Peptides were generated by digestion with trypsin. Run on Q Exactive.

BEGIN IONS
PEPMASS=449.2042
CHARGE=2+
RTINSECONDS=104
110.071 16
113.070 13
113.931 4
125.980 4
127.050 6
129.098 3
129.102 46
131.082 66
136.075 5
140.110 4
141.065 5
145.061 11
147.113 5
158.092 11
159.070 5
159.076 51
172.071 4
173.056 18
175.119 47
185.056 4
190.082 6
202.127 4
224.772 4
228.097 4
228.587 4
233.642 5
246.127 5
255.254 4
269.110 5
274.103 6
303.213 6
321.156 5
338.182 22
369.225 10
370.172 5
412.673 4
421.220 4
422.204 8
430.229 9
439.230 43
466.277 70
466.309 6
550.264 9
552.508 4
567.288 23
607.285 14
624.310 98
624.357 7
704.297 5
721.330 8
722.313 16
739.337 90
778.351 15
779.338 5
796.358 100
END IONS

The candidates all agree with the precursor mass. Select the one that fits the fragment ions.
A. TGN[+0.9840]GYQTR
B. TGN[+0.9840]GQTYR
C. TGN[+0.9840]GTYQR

B, i.e. TGN[+0.9840]GQTYR. Number of matched b and y ions: 8 for A, 10 for B and 8 for C.

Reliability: 90%
Peak assignments:
mz,ion
131.08,a2
136.08,imm Y
141.07,b2-H2O
145.06,internal GN[+0.9840]-CO
158.09,y1-NH3
159.08,b2
173.06,internal GN[+0.9840]
175.12,y1
274.10,b3
321.16,y2-NH3
338.18,y2
370.17,y6++
421.22,y3-H2O
422.20,y3-NH3
439.23,y3
550.26,y4-NH3
567.29,y4
607.29,y5-NH3
624.31,y5
721.33,y6-H2O
722.31,y6-NH3
739.34,y6
778.35,y7-H2O
779.34,y7-NH3
796.36,y7